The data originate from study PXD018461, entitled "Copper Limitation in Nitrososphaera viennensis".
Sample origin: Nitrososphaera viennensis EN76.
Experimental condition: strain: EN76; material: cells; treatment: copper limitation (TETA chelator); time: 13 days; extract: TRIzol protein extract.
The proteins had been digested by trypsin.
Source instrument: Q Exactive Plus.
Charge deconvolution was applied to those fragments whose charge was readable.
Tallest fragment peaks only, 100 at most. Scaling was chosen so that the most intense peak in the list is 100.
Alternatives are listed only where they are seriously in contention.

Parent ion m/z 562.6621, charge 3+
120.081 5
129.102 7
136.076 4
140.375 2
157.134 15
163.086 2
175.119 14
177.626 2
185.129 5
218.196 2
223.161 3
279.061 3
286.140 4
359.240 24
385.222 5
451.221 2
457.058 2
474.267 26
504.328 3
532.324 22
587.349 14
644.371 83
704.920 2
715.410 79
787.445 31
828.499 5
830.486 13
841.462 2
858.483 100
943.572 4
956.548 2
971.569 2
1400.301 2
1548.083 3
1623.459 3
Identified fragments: immonium Y at 136.076; internal AI-CO at 157.134; y1 at 175.119; internal AI at 185.129; internal GID at 286.140; y3 at 359.240; b7-H2O++ at 385.222; y4 at 474.267; a4 at 504.328; b4 at 532.324; y5 at 587.349; y6 at 644.371; y7 at 715.410; b7 at 787.445; y8 at 828.499; a8 at 830.486; b8-NH3 at 841.462; b8 at 858.483; a9 at 943.572; y10 at 956.548; b9 at 971.569
Possible identities:
  RLYVPTGAIAGIDAIR (secure, 99%)
PTMs: none
Monoisotopic mass: 1684.9624 Da
Bond coverage: 10 of 15
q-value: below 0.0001
From protein: L-aspartate dehydrogenase (nadX, A0A060HLV1)
Taxon: Nitrososphaera viennensis